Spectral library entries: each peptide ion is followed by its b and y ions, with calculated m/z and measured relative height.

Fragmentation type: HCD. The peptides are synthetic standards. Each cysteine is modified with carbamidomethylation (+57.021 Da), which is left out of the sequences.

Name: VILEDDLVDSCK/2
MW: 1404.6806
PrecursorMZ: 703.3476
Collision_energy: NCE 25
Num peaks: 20
147.1128 2 y1
213.1598 69 b2
307.1435 3 y2
326.2438 13 b3
394.1755 9 y3
455.2864 5 b4
509.2024 20 y4
570.3134 2 b5
597.2714 29 y10(2+)
608.2708 12 y5
653.8134 5 y11(2+)
685.3403 5 b6
721.3549 7 y6
798.4244 3 b7
836.3818 10 y7
897.4928 2 b8
951.4088 33 y8
1080.4514 46 y9
1193.5354 100 y10
1306.6195 4 y11

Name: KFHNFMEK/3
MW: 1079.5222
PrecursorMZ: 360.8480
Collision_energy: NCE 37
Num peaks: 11
147.1128 100 y1
207.1184 8 b3(2+)
264.1399 6 b4(2+)
276.1554 53 y2
337.6741 4 b5(2+)
403.1867 17 y6(2+)
407.1959 45 y3
413.2296 19 b3
527.2725 4 b4
554.2643 11 y4
668.3073 9 y5

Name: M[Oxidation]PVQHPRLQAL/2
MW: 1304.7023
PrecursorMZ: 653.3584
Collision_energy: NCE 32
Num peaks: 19
132.1019 3 y1
203.1390 3 y2
245.0954 13 b2
344.1638 23 b3
417.7509 5 y7(2+)
431.7213 3 b7(2+)
472.2224 12 b4
481.7802 2 y8(2+)
531.3143 6 y9(2+)
552.2925 10 b9(2+)
579.8408 24 y10(2+)
587.8111 8 b10(2+)
600.3828 5 y5
609.2814 12 b5
697.4355 100 y6
834.4944 56 y7
962.5530 63 y8
1061.6215 19 y9
1158.6742 12 y10

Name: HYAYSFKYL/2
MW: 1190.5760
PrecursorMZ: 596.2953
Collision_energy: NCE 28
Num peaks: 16
132.1019 4 y1
295.1652 87 y2
301.1295 100 b2
372.1666 24 b3
423.2602 24 y3
449.2163 7 b7(2+)
530.7480 97 b8(2+)
535.2300 32 b4
570.3286 6 y4
622.2620 32 b5
657.3607 7 y5
769.3304 85 b6
820.4240 8 y6
891.4611 31 y7
897.4254 60 b7
1054.5244 19 y8